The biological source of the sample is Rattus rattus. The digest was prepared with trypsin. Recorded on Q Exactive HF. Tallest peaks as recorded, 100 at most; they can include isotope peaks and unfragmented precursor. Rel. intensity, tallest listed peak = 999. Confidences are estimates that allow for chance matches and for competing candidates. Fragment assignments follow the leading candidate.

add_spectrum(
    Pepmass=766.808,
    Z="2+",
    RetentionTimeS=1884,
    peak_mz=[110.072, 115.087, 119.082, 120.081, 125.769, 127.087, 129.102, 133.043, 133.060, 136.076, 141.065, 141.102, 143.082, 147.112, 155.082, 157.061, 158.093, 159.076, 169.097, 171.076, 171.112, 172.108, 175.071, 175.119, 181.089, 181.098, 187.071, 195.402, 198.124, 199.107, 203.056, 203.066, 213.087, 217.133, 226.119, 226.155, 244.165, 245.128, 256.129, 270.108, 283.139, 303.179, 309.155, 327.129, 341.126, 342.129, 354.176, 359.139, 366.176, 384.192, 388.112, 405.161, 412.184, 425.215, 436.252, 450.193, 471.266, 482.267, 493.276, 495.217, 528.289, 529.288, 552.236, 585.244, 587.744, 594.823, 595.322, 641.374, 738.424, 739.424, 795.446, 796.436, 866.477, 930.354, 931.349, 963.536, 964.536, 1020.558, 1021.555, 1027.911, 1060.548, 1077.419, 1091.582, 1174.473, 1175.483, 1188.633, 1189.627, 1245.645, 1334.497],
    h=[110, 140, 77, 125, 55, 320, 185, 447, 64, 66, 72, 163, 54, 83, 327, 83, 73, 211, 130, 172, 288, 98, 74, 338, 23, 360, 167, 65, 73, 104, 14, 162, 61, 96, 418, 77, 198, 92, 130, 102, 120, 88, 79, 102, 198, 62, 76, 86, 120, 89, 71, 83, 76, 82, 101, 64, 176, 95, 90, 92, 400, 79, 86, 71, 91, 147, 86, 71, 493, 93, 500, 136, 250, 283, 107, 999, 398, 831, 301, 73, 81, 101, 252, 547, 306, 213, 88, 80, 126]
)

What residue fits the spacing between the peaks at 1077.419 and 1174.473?
It works out to 97.054, which fits proline (P) (residue mass 97.053).

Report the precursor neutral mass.
Evaluating 2 × (m/z − 1.00728) gives 1531.601 Da.

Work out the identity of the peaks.
175.119 is y1+ +R, 425.215 is y3+ +YS, 585.244 is y4+ +C(cam), 930.354 is y7+ +GC(cam)Q, 1077.419 is y8+ +F, 1174.473 is y9+ +P, 587.744 is y9++, 1334.497 is y10+ +C(cam), 199.107 is b2+ +PT, 359.139 is b3+ +C(cam), 158.093 is y1-NH3+, 245.128 is y2-NH3+, 181.098 is b2-H2O+, 341.126 is b3-H2O+, 171.112 is a2+, 405.161 is internal-C(cam)PF, 120.081 is imm F, 133.043 is imm C(cam), 136.076 is imm Y, 342.129 is b3-H2O+ isotope, 1175.483 is y9+ isotope

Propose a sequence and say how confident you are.
#1 PTC(cam)PFGC(cam)QC(cam)YSR, probability 0.99

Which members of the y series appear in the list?
y1, y3, y4, y7, y8, y9 and y10.

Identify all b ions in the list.
b2 and b3.